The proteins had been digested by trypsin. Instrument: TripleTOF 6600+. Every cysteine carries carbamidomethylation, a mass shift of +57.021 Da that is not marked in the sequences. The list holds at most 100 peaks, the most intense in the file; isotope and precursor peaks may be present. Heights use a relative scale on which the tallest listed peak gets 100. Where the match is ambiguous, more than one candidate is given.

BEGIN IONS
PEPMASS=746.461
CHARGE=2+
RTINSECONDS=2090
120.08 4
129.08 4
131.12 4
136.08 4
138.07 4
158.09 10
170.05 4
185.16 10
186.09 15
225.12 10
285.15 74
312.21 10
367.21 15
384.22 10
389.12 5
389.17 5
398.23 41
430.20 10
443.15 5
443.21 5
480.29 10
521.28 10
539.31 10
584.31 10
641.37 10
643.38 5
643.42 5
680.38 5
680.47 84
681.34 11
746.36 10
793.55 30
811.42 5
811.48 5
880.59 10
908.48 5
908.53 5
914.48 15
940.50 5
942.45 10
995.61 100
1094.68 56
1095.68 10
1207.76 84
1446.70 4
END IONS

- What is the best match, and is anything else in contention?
  NAVLVDSLPPLLLK [0.99]

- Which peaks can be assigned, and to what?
  158.09 a2, 186.09 b2, 285.15 b3, 398.23 b4, 680.47 y6, 793.55 y7, 880.59 y8, 995.61 y9, 1094.68 y10, 1095.68 y10 isotope, 1207.76 y11

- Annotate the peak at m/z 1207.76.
  The ion at m/z 1207.76 is y11, corresponding to the last 11 residues (LVDSLPPLLLK), charge 1+.

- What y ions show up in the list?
  y6, y7, y8, y9, y10 and y11.